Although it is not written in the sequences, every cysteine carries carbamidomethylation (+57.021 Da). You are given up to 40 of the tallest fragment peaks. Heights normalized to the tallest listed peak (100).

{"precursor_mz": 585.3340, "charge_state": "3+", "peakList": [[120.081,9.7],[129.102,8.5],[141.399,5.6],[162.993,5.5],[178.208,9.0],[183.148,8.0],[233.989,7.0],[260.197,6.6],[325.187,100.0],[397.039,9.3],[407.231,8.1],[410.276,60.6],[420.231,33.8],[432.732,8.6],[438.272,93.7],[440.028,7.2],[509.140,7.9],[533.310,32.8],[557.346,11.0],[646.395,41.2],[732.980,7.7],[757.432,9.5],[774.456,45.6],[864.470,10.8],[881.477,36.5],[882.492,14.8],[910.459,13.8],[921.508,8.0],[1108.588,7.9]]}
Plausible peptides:
- IPTPLNTSGVQLICLK (90%)
PTMs: only the fixed ones | Chemical formula: C78H136N20O23S | Precursor mass error: -0.4 ppm | Precursor neutral mass: 1752.980 Da
Peaks accounted for:
260.20 y2
420.23 y3
533.31 y4
646.40 y5
774.46 y6
881.48 b9
1108.59 b11
129.10 y1-H2O
757.43 y6-NH3
183.15 a2
325.19 int PLN

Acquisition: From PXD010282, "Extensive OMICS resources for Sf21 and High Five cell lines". Species in the dataset: Spodoptera frugiperda and Trichoplusia ni. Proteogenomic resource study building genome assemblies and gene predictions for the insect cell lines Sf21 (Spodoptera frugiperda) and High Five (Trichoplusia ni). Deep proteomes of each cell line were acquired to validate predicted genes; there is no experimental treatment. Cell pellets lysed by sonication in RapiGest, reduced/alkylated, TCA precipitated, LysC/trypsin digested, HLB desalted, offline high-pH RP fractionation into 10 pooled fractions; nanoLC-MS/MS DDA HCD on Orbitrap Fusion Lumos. The sample: strain: High Five; material: cells; extract: tryptic peptides, high pH reversed-phase prefractionated; method: MaxQuant Andromeda peak list, HCD FTMS. Digestion: trypsin. Peaks come from MaxQuant's processed lists, in which most multiply charged fragments are given as 1+.